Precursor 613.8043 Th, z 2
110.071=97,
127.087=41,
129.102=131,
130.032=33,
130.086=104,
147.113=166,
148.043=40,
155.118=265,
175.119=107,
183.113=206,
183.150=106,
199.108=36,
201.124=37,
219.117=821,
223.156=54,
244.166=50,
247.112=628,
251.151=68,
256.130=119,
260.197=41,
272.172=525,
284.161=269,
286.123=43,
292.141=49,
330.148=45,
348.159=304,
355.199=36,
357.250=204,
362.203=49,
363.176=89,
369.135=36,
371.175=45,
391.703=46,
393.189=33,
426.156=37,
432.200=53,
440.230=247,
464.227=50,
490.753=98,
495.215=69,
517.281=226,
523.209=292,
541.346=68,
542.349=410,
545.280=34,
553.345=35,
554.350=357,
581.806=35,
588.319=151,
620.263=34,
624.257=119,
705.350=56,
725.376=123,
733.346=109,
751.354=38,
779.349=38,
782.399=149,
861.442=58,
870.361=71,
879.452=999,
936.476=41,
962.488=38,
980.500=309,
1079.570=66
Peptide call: M(ox)VTPGHAC(cam)PIK
Confidence: confident
Mass error: -0.6 ppm | Share of listed intensity explained: 69% | Cleavages seen: 10 of 10 | From protein: Fructose-bisphosphate aldolase C (ALDOC, P09972) | Location: 233-243 | Protein's organism: Homo sapiens
Fragment matches: 110.071 imm. H; 129.102 y_1-H2O+; 130.086 y_1-NH3+; 147.113 y_1+; 183.113 b_2-CH4SO+; 199.108 TP internal; 201.124 VT internal; 219.117 a_2+; 247.112 b_2+; 256.130 TPG internal; 260.197 y_2+; 284.161 b_3-CH4SO+; 292.141 PGH internal; 330.148 b_3-H2O+; 348.159 b_3+; 355.199 VTPG internal; 357.250 y_3+; 363.176 PGHA internal; 369.135 HAC(cam) internal; 371.175 C(cam)PI internal; 391.703 y_7++; 393.189 TPGH internal; 426.156 GHAC(cam) internal; 440.230 y_8++; 490.753 y_9++; 517.281 y_4+; 523.209 PGHAC(cam) internal; 581.806 prec-CH4SO++; 588.319 y_5+; 620.263 PGHAC(cam)P internal; 725.376 y_6+; 782.399 y_7+; 870.361 b_8+; 879.452 y_8+; 962.488 y_9-H2O+; 980.500 y_9+; 1079.570 y_10+

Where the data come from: The sample was taken from Homo sapiens. Recorded for this sample: clinical group: histologically normal; time: adult; material: frontal cortex; extract: basic reversed-phase peptide fractionation; method: basic reversed-phase fractionation, LTQ Orbitrap Elite; fraction: 02. Precursor fragmentation: HCD.